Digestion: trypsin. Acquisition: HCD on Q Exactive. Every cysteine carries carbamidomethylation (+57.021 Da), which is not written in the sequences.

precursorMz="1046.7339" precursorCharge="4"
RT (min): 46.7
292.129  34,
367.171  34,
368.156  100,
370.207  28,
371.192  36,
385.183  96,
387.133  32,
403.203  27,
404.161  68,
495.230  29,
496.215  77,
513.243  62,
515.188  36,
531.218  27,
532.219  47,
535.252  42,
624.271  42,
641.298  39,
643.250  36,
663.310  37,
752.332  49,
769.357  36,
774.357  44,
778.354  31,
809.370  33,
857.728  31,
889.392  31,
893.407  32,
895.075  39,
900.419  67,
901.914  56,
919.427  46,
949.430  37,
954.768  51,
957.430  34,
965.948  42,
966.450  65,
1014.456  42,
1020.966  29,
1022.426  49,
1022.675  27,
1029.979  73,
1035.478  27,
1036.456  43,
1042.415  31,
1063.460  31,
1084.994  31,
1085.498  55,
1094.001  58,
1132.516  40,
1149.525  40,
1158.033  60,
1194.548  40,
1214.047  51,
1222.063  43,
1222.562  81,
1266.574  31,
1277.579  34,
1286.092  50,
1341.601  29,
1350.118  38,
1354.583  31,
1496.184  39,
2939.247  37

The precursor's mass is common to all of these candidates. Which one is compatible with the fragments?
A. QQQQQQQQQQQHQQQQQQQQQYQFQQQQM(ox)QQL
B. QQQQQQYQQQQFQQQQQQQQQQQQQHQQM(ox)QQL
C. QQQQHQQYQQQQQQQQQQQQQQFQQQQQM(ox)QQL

The answer is QQQQQQQQQQQHQQQQQQQQQYQFQQQQM(ox)QQL, option A. b and y ions matched: 16 for A, 6 for B and 6 for C.

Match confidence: 0.99
Peaks accounted for:
292.129	QY internal
367.171	b3-H2O
368.156	b3-NH3
370.207	y3-H2O
371.192	y3-NH3
385.183	b3
404.161	QQM(ox) internal
495.230	b4-H2O
496.215	b4-NH3
513.243	b4
532.219	QQQM(ox) internal
535.252	y4
624.271	b5-NH3
641.298	b5
663.310	y5
752.332	b6-NH3
769.357	b6
893.407	b14-NH3²⁺
901.914	b14²⁺
919.427	y7
957.430	b15-NH3²⁺
965.948	b15²⁺
966.450	b15²⁺ M+1
1020.966	b16-H2O²⁺
1029.979	b16²⁺
1084.994	b17-H2O²⁺
1085.498	b17-NH3²⁺
1094.001	b17²⁺
1149.525	b18-NH3²⁺
1158.033	b18²⁺
1194.548	y9
1222.063	b19²⁺
1222.562	b19²⁺ M+1
1277.579	b20-NH3²⁺
1286.092	b20²⁺
1341.601	b21-NH3²⁺
1350.118	b21²⁺